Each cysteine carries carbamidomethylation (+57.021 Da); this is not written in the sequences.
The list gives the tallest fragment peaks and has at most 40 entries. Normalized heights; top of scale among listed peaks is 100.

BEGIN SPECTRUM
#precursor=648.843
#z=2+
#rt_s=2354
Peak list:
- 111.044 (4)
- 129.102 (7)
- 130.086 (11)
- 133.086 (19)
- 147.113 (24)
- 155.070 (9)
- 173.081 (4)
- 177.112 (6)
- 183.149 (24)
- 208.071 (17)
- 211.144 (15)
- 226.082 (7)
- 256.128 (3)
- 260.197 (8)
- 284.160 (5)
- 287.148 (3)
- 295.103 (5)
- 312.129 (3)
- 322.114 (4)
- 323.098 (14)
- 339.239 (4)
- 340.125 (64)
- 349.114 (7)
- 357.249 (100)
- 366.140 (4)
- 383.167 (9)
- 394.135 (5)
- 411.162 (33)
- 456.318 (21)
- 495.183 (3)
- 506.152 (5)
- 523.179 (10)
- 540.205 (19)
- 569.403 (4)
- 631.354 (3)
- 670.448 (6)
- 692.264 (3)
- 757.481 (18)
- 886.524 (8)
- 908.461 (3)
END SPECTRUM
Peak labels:
mz,ion
147.113,y1 +K
260.197,y2 +I
357.249,y3 +P
456.318,y4 +V
569.403,y5 +I
670.448,y6 +T
757.481,y7 +S
886.524,y8 +E
226.082,b2 +[Gln->pyro-Glu]-QN
340.125,b3 +N
411.162,b4 +A
540.205,b5 +E
129.102,y1-H2O
130.086,y1-NH3
339.239,y3-H2O
208.071,b2-H2O
322.114,b3-H2O
323.098,b3-NH3
394.135,b4-NH3
523.179,b5-NH3
312.129,a3
383.167,a4
183.149,int(PI-CO)
211.144,int(PI)
Putative peptide: [Gln->pyro-Glu]-QNNAESTIVPIK, probability 0.99
Modified residues: cyclisation to pyroglutamate on the N-terminus
Share of listed intensity explained: 83%
Protein: Low-density lipoprotein receptor class A domain-containing protein 4 (LDLRAD4, O15165)
Residues: 285-296
Protein's organism: Homo sapiens
Measured neutral mass: 1295.671 Da
Order taken from the database: Q1-N2

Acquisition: This one is from Homo sapiens. Fragmentation was done with HCD.